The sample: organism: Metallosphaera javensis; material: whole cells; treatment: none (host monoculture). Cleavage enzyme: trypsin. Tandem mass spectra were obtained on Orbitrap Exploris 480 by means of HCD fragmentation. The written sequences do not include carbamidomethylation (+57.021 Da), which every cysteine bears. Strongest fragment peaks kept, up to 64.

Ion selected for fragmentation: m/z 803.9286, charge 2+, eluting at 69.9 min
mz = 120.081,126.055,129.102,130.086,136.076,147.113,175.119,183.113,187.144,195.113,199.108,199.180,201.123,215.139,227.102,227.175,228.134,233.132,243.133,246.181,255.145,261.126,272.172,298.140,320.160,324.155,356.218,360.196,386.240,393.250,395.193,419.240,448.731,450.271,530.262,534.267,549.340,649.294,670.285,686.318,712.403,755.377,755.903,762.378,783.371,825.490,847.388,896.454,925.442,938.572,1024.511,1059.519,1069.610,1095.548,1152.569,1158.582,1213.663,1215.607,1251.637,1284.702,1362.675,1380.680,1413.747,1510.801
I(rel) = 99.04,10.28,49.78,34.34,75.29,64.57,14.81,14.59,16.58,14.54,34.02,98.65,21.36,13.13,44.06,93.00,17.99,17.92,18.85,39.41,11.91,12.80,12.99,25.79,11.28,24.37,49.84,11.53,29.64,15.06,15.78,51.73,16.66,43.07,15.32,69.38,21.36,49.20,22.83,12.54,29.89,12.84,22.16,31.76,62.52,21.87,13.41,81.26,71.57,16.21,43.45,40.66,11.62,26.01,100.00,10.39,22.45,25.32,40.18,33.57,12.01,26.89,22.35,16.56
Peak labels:
y1: 175.119
y2: 272.172
y3: 419.240
y4: 534.267
y5: 649.294
y6: 762.378
y7: 925.442
y8: 1024.511
y9: 1095.548
y10: 1152.569
y11: 1251.637
y12: 1380.680
b2: 227.175
b3: 356.218
y2-NH3: 255.145
y12-H2O: 1362.675
a2: 199.180
int. LE-CO: 215.139
int. VGA: 228.134
int. LE: 243.133
immonium F: 120.081
immonium Y: 136.076
Best hit: LLEVGAVYIN(+0.98)DFPR 99%
Cleavages seen: 12 of 13